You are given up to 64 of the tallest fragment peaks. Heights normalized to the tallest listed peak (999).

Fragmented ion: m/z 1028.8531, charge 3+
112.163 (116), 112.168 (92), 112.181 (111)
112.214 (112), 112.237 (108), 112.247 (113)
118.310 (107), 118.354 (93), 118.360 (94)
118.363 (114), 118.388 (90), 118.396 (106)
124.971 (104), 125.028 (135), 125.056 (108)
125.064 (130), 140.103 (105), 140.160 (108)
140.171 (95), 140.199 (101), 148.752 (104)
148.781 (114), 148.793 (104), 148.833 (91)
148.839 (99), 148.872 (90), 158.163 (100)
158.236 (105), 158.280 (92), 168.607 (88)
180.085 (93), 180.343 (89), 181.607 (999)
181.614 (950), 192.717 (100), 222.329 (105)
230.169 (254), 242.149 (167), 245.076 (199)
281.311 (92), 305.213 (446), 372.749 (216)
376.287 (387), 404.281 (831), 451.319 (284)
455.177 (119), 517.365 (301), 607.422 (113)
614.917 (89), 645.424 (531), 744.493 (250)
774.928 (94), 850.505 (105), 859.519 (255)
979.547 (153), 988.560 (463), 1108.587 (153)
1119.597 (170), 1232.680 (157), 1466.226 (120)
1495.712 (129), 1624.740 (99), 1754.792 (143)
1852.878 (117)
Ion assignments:
* 451.319 = y1
* 607.422 = y2
* 850.505 = y4
* 979.547 = y5
* 1108.587 = y6
* 1495.712 = y9
* 1852.878 = y12
* 404.281 = b1
* 517.365 = b2
* 645.424 = b3
* 744.493 = b4
* 859.519 = b5
* 988.560 = b6
* 1119.597 = b7
* 1232.680 = b8
* 376.287 = a1
* 305.213 = whole tag
Candidates:
1. [TMTpro]-VIQVDEMIVEEEEEEENERK[TMTpro]: high, 99%
Explained intensity: 41% | Cleavages seen: 14 of 19 | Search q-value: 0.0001 | Protein match: Borealin (CDCA8, Q53HL2)

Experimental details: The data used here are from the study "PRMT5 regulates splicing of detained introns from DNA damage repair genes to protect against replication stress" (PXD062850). Species of origin: Homo sapiens. Conditions of this sample: material: Merkel cell carcinoma cells. Proteins were cut into peptides with trypsin. MS/MS on Orbitrap Eclipse, fragmentation by HCD.